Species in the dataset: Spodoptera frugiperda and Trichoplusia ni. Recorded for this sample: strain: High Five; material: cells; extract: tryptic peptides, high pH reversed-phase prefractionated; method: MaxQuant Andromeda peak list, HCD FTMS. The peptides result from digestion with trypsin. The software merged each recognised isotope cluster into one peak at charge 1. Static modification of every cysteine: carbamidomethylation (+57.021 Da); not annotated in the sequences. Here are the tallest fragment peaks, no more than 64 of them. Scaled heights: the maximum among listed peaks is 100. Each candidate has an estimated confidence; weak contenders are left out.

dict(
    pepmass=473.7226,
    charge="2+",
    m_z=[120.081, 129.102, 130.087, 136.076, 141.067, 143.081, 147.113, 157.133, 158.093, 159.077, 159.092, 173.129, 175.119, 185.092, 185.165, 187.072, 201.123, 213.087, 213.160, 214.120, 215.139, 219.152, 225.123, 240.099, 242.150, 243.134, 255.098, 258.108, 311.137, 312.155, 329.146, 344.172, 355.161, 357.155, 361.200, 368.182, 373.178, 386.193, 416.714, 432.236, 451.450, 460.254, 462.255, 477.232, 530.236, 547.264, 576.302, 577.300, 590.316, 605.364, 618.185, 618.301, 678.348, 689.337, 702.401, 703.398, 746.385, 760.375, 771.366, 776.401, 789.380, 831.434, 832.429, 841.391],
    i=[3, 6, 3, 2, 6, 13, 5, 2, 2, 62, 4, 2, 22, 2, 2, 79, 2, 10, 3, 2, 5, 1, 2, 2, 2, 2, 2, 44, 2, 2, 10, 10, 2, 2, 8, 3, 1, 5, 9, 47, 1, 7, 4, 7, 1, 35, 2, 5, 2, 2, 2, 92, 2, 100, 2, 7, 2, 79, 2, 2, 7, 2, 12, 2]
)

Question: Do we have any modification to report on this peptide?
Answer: Negative.

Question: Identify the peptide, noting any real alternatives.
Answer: DAAAADAWR, probability 0.99

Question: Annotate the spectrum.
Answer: int. AA at 143.081, y1-17 at 158.093, a2 at 159.077, immonium W at 159.092, y1 at 175.119, b2 at 187.072, int. AAA at 214.120, b3-18 at 240.099, b3 at 258.108, b4-18 at 311.137, b4 at 329.146, y2-17 at 344.172, y2 at 361.200, y3 at 432.236, y4-17 at 530.236, y4 at 547.264, y5 at 618.301, y6 at 689.337, y7 at 760.375

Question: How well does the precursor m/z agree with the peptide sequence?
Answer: Compared with the calculated m/z (473.7225), the error amounts to +0.2 ppm.

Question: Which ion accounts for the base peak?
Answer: The annotation at m/z 689.337 is y6, which stands for the last 6 residues (AADAWR), charge 1+.

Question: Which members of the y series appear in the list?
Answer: y1, y2, y3, y4, y5, y6 and y7.